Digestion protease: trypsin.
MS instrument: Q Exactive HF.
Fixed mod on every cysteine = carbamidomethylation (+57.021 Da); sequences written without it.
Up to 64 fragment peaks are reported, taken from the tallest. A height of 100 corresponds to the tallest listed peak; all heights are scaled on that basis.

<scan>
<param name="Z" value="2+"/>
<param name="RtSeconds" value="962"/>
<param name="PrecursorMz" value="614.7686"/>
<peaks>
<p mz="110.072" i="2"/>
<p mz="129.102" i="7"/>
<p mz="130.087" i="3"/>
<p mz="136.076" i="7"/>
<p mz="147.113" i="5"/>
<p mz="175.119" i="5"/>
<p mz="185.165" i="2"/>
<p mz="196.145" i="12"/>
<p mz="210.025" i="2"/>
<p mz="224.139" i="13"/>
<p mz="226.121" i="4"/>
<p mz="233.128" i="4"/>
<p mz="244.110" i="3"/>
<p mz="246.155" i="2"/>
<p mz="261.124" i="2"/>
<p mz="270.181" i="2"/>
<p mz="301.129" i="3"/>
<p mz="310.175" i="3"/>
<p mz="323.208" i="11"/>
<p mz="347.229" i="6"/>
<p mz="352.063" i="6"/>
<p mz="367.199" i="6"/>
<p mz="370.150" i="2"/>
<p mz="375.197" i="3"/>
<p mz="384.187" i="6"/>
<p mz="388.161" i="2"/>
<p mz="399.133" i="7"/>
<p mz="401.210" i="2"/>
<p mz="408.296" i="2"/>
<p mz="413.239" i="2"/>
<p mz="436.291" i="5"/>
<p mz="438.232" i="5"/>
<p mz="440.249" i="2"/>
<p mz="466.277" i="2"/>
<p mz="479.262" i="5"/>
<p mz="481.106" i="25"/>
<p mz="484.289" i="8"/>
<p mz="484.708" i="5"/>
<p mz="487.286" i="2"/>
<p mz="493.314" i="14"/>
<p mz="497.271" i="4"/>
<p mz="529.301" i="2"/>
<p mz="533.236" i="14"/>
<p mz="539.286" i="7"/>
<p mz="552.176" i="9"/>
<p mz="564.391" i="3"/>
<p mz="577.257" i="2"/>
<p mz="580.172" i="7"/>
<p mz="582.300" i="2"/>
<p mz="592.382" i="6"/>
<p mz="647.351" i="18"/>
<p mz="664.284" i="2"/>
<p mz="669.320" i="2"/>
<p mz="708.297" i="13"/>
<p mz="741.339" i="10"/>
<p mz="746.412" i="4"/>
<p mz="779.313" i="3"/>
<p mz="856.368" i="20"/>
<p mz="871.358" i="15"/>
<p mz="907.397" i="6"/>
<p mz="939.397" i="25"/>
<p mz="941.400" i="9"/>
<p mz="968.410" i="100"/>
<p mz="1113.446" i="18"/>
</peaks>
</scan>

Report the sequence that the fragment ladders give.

A neutral mass of 1227.523 Da follows from the precursor at m/z 614.7686 with charge 2+.

The y ladder begins at 19.018 (water plus a proton) and is read from the C-terminus:
y1 175.119: +156.101 = R
y2 246.155: +71.036 = A
y3 375.197: +129.042 = E
y5 577.257: +202.060 = maybe A + M, or D + S; order not shown
y6 708.297: +131.040 = M
y7 871.358: +163.061 = Y
y8 968.410: +97.052 = P
Mass difference, last y ion to MH+: 260.12 = maybe L/I + M(+15.99), or P + Y; order not shown

These singly charged ions give only part of the sequence: {260.12}PYM{202.060}EAR.

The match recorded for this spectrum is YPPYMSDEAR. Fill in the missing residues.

Gap 260.12 -> YP (260.116)
Gap 202.060 -> SD (202.059)
Calculated mass 1227.523 Da; observed 1227.523 Da.

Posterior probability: 0.99
Peak assignments: 136.076 = imm. Y, 175.119 = y1, 233.128 = a2, 246.155 = y2, 261.124 = b2, 375.197 = y3, 484.708 = y8(2+), 533.236 = y9(2+), 577.257 = y5, 708.297 = y6, 871.358 = y7, 968.410 = y8